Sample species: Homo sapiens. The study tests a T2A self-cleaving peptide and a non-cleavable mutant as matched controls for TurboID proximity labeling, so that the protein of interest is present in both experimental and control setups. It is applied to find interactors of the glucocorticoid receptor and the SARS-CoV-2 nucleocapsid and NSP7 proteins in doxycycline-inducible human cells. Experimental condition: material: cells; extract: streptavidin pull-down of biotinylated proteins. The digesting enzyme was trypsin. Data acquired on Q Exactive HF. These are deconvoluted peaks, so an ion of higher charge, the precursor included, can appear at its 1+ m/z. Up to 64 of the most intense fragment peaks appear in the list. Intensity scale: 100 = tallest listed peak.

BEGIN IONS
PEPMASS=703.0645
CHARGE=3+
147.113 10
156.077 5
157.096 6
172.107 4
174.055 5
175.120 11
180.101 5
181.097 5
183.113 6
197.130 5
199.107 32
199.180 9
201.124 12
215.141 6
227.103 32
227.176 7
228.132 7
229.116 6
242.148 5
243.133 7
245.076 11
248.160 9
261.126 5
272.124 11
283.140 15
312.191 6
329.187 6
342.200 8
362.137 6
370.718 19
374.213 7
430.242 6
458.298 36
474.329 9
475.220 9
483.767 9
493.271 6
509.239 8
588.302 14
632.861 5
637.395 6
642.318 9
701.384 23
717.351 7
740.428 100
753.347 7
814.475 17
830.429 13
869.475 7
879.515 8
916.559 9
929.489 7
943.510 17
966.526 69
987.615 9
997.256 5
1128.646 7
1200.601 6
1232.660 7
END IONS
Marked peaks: 740.428 -> y7, 966.526 -> y9, 458.298 -> y4, 199.107 -> PE-CO internal, 227.103 -> PE internal, 701.384 -> b6, 370.718 -> y7++, 943.510 -> b8, 814.475 -> b7, 283.140 -> PGQ internal, 201.124 -> EV-CO internal, 147.113 -> y1, 483.767 -> y9++, 199.180 -> a2, 248.160 -> y2, 475.220 -> IM(ox)DV internal, 879.515 -> b8-CH4SO, 509.239 -> PEPGQ internal, 342.200 -> VIE internal, 374.213 -> LIM(ox) internal, 869.475 -> y8, 243.133 -> IE internal, 227.176 -> b2, 215.141 -> LT internal, 637.395 -> b6-CH4SO, 229.116 -> EV internal, 362.137 -> M(ox)DV internal, 312.191 -> PLT internal, 197.130 -> VP internal, 261.126 -> IM(ox) internal
Best match: ILIM(ox)DVIEVVPEPGQPLTK - almost certain
Modifications: oxidation on M4; Chemical formula: C96H163N21O29S; Precursor mass error: +3.3 ppm; Cleavages seen: 10 of 18; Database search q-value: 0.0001; Protein match: Cleavage and polyadenylation specificity factor subunit 1 (CPSF1, Q10570); Precursor neutral mass: 2106.172 Da; Order taken from the database: I3-V6, P13-Q15, P16-L17